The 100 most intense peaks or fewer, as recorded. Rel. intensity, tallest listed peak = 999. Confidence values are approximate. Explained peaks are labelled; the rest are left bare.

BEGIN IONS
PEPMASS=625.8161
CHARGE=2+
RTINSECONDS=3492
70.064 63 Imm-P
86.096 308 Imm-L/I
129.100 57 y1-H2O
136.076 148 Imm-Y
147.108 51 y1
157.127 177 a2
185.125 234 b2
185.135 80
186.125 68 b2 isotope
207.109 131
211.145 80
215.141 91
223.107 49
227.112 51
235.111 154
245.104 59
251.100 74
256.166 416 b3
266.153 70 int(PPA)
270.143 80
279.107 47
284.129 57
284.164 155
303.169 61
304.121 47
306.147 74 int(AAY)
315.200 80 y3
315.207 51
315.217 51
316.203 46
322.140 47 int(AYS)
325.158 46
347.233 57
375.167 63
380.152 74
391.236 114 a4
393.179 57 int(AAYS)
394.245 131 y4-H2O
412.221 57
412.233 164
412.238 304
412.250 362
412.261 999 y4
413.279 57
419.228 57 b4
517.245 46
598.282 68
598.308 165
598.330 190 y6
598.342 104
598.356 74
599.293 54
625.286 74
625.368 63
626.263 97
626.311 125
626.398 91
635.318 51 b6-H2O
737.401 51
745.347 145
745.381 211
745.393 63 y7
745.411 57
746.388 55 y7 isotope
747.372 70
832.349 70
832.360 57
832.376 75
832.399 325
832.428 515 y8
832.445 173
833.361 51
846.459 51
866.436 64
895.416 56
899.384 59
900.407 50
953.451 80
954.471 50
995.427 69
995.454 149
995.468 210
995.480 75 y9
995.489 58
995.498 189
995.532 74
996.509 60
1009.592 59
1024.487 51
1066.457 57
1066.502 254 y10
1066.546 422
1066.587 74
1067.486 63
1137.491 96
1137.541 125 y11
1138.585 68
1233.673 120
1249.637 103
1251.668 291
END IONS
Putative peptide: IAAYSFGEPPAK
Estimated probability: 0.99
Molecular formula: C59H87N13O17
Calculated monoisotopic mass: 1249.6343 Da
Error: -13.3 ppm
Explained intensity: 38%
Cleavages seen: 9 of 11
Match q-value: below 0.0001

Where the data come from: Experimental condition: organism: Lactobacillus reuteri; strain: ATCC 23272; material: cell pellet; time: 60 h growth; medium: MRS broth, anaerobic. The sample was digested using trypsin. Spectra were acquired on TripleTOF 5600.